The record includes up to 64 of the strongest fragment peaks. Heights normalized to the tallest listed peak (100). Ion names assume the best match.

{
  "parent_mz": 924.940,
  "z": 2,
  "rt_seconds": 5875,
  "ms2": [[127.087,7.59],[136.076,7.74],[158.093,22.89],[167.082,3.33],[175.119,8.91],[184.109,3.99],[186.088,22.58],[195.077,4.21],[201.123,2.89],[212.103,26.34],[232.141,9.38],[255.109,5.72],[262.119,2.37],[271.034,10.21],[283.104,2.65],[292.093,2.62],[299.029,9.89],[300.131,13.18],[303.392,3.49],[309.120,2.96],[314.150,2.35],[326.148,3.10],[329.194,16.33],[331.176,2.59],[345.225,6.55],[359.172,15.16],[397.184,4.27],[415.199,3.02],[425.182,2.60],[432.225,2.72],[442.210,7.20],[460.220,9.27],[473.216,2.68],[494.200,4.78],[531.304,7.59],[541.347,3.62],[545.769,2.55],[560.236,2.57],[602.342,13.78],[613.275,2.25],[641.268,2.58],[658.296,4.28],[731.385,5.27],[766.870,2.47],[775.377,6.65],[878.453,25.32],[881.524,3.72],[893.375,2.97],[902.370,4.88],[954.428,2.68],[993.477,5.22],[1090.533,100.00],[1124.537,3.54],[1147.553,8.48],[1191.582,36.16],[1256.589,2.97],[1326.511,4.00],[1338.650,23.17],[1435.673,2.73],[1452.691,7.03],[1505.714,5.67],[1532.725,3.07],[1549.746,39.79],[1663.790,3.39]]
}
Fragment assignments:
| m/z | ion |
|---|---|
| 175.119 | y1 +R |
| 232.141 | y2 +G |
| 345.225 | y3 +L |
| 531.304 | y4 +W |
| 602.342 | y5 +A |
| 731.385 | y6 +E |
| 878.453 | y7 +F |
| 993.477 | y8 +D |
| 1090.533 | y9 +P |
| 545.769 | y9++ |
| 1191.582 | y10 +T |
| 1338.650 | y11 +F |
| 1452.691 | y12 +N |
| 1549.746 | y13 +P |
| 775.377 | y13++ |
| 1663.790 | y14 +N |
| 186.088 | b2 +[Carbamidomethyl]-GA |
| 300.131 | b3 +N |
| 397.184 | b4 +P |
| 658.296 | b6 +NF |
| 1435.673 | y12-NH3 |
| 1532.725 | y13-NH3 |
| 766.870 | y13-NH3++ |
| 283.104 | b3-NH3 |
| 494.200 | b5-NH3 |
| 641.268 | b6-NH3 |
| 158.093 | a2 |
| 184.109 | internal-NP-CO |
| 212.103 | internal-NP |
| 262.119 | internal-NF |
| 326.148 | internal-NPN |
| 359.172 | internal-PNF |
| 460.220 | internal-PNFT |
| 473.216 | internal-NPNF |
| 560.236 | internal-PDFEA |
First choice: [Carbamidomethyl]-GANPNFTPDFEAWLGR [0.65]
Precursor neutral mass: 1847.865 Da

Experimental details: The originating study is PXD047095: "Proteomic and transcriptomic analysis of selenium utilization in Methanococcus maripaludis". The biological material was derived from Methanococcus maripaludis. Experimental condition: strain: JJ (DSM 2067); genome: CP026606; material: cells; medium: McSe medium. Digested with trypsin. These are HCD spectra acquired on Q Exactive.